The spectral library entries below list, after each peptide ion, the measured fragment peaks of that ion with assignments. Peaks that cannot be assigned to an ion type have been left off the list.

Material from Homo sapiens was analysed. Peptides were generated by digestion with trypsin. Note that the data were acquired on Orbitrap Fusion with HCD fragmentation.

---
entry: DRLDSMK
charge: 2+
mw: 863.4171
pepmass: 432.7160
peaks:
  - [129.102, 792, "y1-H2O+"]
  - [130.086, 829, "y1-NH3+"]
  - [147.113, 940, "y1+"]
  - [255.108, 127, "b2-NH3+"]
  - [272.135, 48, "b2+"]
  - [278.153, 100, "y2+"]
  - [294.143, 22, "b5++"]
  - [316.150, 26, "LDS internal"]
  - [347.173, 19, "y3-H2O+"]
  - [357.225, 22, "a3+"]
  - [365.186, 297, "y3+"]
  - [375.202, 240, "y6++"]
  - [385.219, 116, "b3+"]
  - [423.710, 79, "precursor-H2O++"]
  - [424.204, 85, "precursor-NH3++"]
  - [472.251, 56, "a4+"]
  - [480.214, 30, "y4+"]
  - [483.219, 30, "b4-NH3+"]
  - [500.246, 716, "b4+"]
  - [559.283, 108, "a5+"]
  - [569.266, 152, "b5-H2O+"]
  - [587.278, 999, "b5+"]
  - [593.296, 58, "y5+"]
  - [690.323, 581, "a6+"]
  - [700.309, 90, "b6-H2O+"]
  - [718.319, 511, "b6+"]
P(correct): 0.99

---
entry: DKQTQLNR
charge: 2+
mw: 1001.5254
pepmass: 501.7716
peaks:
  - [226.118, 514, "b2-H2O+"]
  - [244.129, 329, "b2+"]
  - [289.162, 188, "y2+"]
  - [354.179, 106, "b3-H2O+"]
  - [371.203, 67, "y6-H2O++"]
  - [372.187, 146, "b3+"]
  - [402.246, 133, "y3+"]
  - [435.251, 83, "y7-H2O++"]
  - [444.256, 147, "y7++"]
  - [492.764, 181, "precursor-H2O++"]
  - [530.304, 259, "y4+"]
  - [631.352, 999, "y5+"]
  - [741.407, 84, "y6-H2O+"]
  - [742.385, 208, "y6-NH3+"]
  - [759.410, 990, "y6+"]
P(correct): 0.99

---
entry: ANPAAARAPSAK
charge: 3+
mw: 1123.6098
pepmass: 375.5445
peaks:
  - [129.102, 356, "y1-H2O+"]
  - [130.086, 198, "y1-NH3+"]
  - [141.102, 284, "PA-CO internal"]
  - [147.113, 247, "y1+"]
  - [158.093, 137, "a2+"]
  - [169.061, 430, "b2-NH3+"]
  - [169.097, 220, "PA internal"]
  - [186.088, 385, "b2+"]
  - [212.103, 84, "NP internal"]
  - [218.150, 71, "y2+"]
  - [240.133, 65, "PAA internal"]
  - [313.851, 347, "y10+++"]
  - [386.229, 115, "y8++"]
  - [421.747, 337, "y9++"]
  - [470.272, 999, "y10++"]
  - [629.375, 83, "y6+"]
  - [700.412, 133, "y7+"]
  - [771.447, 340, "y8+"]
  - [842.485, 507, "y9+"]
P(correct): 0.99

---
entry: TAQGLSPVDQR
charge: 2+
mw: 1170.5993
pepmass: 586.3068
peaks:
  - [145.097, 500, "a2+"]
  - [175.119, 246, "y1+"]
  - [303.178, 999, "y2+"]
  - [358.172, 259, "b4+"]
  - [614.327, 666, "y5+"]
  - [701.362, 999, "y6+"]
  - [871.462, 937, "y8+"]
P(correct): 0.99